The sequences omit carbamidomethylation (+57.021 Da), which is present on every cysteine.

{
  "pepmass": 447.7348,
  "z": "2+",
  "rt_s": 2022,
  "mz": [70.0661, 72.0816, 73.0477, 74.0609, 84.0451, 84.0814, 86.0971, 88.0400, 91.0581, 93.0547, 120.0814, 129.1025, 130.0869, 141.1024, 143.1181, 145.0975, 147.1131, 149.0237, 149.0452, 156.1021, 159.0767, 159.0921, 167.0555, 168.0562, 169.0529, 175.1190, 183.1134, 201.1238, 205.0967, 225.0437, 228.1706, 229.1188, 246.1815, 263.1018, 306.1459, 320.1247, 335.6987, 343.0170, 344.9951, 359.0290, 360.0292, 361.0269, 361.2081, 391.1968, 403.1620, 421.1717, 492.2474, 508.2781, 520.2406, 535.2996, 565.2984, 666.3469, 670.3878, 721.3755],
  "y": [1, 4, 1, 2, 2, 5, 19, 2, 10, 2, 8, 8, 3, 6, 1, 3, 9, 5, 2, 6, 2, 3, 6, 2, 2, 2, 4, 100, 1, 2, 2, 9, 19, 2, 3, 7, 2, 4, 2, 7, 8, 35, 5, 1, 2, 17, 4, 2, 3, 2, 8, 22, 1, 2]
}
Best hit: DITGFDVK (0.99)
Modifications: none
Chemical formula: C40H63N9O14
Protein match: Phosphoacetylglucosamine mutase (BJF96_g8476, A0AA45AIW7)
Measured neutral mass: 893.455 Da
Peak annotations: {"immonium V": 72.0816, "immonium T": 74.0609, "immonium K-17": 84.0814, "immonium L/I": 86.0971, "a1": 88.0400, "immonium F": 120.0814, "y1-18": 129.1025, "y1-17": 130.0869, "y1": 147.1131, "internal TG": 159.0767, "a2": 201.1238, "internal GF": 205.0967, "y2-18": 228.1706, "b2": 229.1188, "y2": 246.1815, "internal FD": 263.1018, "internal TGF": 306.1459, "internal GFD": 320.1247, "y3": 361.2081, "internal TGFD": 421.1717, "y4": 508.2781, "y5": 565.2984, "y6": 666.3469}

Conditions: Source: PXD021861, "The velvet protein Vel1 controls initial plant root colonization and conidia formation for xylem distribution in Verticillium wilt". Source organism: Verticillium dahliae JR2. Enzyme used for proteolysis: trypsin. The peptide ions were fragmented by HCD; the mass spectrometer was Q Exactive HF.